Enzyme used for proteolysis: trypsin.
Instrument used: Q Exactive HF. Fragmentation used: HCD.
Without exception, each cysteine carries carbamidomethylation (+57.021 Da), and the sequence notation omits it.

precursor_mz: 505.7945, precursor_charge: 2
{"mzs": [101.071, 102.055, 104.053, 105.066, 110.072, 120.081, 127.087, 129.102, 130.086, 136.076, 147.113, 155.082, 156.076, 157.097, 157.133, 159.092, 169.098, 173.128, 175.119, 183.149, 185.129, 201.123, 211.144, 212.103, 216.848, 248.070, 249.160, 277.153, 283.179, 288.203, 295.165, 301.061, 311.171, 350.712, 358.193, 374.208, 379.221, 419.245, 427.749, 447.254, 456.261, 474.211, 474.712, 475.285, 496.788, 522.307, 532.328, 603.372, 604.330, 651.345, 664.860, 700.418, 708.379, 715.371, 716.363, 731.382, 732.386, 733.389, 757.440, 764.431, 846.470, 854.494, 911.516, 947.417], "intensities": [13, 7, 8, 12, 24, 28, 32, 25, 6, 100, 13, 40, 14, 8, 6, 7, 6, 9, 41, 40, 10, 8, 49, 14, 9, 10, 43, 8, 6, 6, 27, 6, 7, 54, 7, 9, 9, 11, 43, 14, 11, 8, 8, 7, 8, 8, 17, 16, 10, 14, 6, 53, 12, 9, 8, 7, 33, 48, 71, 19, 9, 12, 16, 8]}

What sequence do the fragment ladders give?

In neutral form, the 2+ precursor at m/z 505.7945 has a mass of 1009.574 Da.

y series read C-terminus first; origin at water plus a proton (19.018):
y1 175.119: +156.101 = R
y2 288.203: +113.084 = L/I
y3 419.245: +131.042 = M
y4 532.328: +113.083 = L/I
y5 603.372: +71.044 = A
y6 700.418: +97.046 = P
y7 757.440: +57.022 = G
y8 854.494: +97.054 = P
y9 911.516: +57.022 = G
From the end of the y ladder to the whole peptide (MH+): 99.07 = V

b ions, from the N-terminus, starting at a proton (1.007):
b 157.097: +156.090 = possibly R, or G + V
b 311.171: +154.074 = possibly G + P

Result: VGPGPALMLR, 1009.574 Da (calculated). Note that the steps do not separate L from I.

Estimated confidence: 99%
Assigned peaks: 104.053 -> imm. M | 129.102 -> a2 | 157.097 -> b2 | 175.119 -> y1 | 212.103 -> internal GPG | 283.179 -> a4 | 288.203 -> y2 | 311.171 -> b4 | 350.712 -> y6(2+) | 379.221 -> y7(2+) | 419.245 -> y3 | 427.749 -> y8(2+) | 456.261 -> y9(2+) | 496.788 -> precursor-18(2+) | 532.328 -> y4 | 603.372 -> y5 | 700.418 -> y6 | 757.440 -> y7 | 854.494 -> y8 | 911.516 -> y9